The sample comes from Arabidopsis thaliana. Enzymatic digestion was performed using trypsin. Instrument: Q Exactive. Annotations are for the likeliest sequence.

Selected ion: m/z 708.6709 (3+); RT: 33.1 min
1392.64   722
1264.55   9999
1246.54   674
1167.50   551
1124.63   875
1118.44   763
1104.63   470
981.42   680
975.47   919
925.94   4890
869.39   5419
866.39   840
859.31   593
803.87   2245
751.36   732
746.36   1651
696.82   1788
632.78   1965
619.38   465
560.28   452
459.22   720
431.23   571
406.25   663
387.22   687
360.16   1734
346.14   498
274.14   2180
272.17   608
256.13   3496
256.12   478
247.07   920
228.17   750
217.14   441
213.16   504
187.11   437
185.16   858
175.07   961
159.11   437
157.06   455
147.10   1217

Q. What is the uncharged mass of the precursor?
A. Taking the proton mass 1.00728 off the m/z and then multiplying by 3 gives 2122.991 Da.

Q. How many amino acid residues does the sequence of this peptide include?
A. Peptide length = 18 residues.

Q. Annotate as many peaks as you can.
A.
y3 +MKK 406.25
y6 +ETD 751.36
y7 +D 866.39
y8 +D 981.42
y9 +W 1167.50
y10 +P 1264.55
y10^2+ 632.78
y11 +K 1392.64
y11^2+ 696.82
y12^2+ +V 746.36
y13^2+ +D 803.87
y14^2+ +M 869.39
y15^2+ +L 925.94
y16^2+ +V 975.47
b2 +SS 175.07
b3 +V 274.14
b4 +L 387.22
y10-18 1246.54
b3-18 256.13
int. VL-28 185.16
int. SV 187.11
int. VL 213.16
int. VK 228.17
int. MD 247.07
int. MDV 346.14
int. LMD 360.16
int. SVLM 431.23
int. VLMD 459.22

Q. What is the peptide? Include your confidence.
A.
- SSVLMDVKPWDDETDMKK (confidence 99%)

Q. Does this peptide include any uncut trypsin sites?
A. 1 skipped, after K17.